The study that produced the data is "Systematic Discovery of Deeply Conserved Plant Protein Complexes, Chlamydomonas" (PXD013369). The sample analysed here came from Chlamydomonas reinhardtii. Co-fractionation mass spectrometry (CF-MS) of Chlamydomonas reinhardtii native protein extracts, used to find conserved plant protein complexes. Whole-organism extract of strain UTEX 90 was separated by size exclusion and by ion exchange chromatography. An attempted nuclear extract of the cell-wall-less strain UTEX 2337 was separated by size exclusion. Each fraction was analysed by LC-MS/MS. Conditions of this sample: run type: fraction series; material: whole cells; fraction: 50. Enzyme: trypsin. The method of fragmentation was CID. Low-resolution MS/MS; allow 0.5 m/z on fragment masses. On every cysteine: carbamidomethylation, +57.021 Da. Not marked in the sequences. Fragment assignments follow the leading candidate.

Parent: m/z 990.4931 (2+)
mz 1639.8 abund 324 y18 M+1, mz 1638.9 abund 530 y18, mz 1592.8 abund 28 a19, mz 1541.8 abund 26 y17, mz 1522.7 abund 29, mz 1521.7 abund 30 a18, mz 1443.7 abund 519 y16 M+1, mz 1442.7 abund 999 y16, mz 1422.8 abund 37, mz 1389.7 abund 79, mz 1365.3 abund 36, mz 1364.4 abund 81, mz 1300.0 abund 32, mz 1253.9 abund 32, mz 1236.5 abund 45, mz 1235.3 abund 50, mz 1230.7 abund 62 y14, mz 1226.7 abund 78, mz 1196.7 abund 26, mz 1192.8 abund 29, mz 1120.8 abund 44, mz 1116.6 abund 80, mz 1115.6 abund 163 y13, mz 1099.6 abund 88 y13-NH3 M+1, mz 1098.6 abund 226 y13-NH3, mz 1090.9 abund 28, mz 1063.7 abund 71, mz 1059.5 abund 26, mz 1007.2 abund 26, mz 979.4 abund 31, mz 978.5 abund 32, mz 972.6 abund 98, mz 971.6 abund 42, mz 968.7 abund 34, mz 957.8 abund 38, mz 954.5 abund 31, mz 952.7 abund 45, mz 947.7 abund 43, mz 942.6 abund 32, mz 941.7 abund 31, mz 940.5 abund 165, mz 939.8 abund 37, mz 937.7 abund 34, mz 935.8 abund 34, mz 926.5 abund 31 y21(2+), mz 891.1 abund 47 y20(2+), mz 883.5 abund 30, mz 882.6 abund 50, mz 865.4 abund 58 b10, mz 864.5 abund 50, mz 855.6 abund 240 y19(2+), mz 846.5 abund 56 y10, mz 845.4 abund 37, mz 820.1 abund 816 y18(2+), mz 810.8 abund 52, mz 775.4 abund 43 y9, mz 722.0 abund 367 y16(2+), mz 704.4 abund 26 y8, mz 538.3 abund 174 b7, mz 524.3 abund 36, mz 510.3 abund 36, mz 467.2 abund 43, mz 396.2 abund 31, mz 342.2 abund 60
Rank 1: GAAAAPVPDDPTAAAAMAAAAAK, very strong
Mods: none
Precursor error: -3.3 ppm
Source protein: C2H2-type domain-containing protein (CHLRE_03g152150v5, A8J2L0)
Protein's organism: Chlamydomonas reinhardtii
Order not fixed by the main ion series: G1-A2, P8-D9, P11-A13, A16-K23